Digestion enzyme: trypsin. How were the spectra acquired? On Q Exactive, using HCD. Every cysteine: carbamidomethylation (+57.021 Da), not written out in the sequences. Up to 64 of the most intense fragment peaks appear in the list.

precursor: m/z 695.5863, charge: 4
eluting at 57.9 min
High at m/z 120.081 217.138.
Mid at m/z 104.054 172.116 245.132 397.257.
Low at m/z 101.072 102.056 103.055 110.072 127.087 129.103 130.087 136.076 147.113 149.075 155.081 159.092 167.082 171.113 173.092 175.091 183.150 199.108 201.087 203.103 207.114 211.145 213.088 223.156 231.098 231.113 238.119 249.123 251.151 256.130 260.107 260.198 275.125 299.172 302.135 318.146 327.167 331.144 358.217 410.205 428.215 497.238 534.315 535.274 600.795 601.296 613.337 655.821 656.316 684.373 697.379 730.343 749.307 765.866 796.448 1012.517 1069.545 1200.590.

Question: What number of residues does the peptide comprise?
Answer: The peptide has 25 residues.

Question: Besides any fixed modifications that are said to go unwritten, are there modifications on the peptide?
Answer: No modifications to list.

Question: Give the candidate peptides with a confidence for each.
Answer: MILPTGATSFTEAMQMGSEVYHHLK
Probability: 99%
Close rivals: none in contention

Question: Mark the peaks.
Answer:
- Q immonium, 101.072
- E immonium, 102.056
- M immonium, 104.054
- H immonium, 110.072
- F immonium, 120.081
- y1-H2O, 129.103
- y1-NH3, 130.087
- Y immonium, 136.076
- y1, 147.113
- internal AT-H2O, 155.081
- internal PT-CO, 171.113
- internal AT, 173.092
- internal LP-CO, 183.150
- internal PT, 199.108
- internal EA, 201.087
- internal TE-CO, 203.103
- internal LP, 211.145
- internal TE-H2O, 213.088
- a2, 217.138
- internal HL-CO, 223.156
- internal TE, 231.098
- internal FT-H2O, 231.113
- internal PTG-H2O, 238.119
- b2, 245.132
- internal FT, 249.123
- internal HL, 251.151
- internal PTG, 256.130
- internal MQ, 260.107
- y2, 260.198
- internal HH, 275.125
- internal TEA, 302.135
- internal PTGA, 327.167
- internal AMQ, 331.144
- b3, 358.217
- y3, 397.257
- internal PTGAT, 428.215
- y4, 534.315
- y9++, 535.274
- y10++, 600.795
- y10++ iso1, 601.296
- b6, 613.337
- y11-H2O++, 655.821
- y11-NH3++, 656.316
- b7, 684.373
- y5, 697.379
- y12++, 730.343
- y13++, 765.866
- y6, 796.448
- y8, 1012.517
- y9, 1069.545
- y10, 1200.590

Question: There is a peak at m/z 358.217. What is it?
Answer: m/z 358.217 represents b3, namely the first 3 residues (MIL), charge 1+.

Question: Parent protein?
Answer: Enolase (A0A1I8GJC7), residues 168 to 192; the same sequence is also encoded elsewhere (other genes: 2).

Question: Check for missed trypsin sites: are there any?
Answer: No.

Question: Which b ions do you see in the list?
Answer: b2, b3, b6 and b7.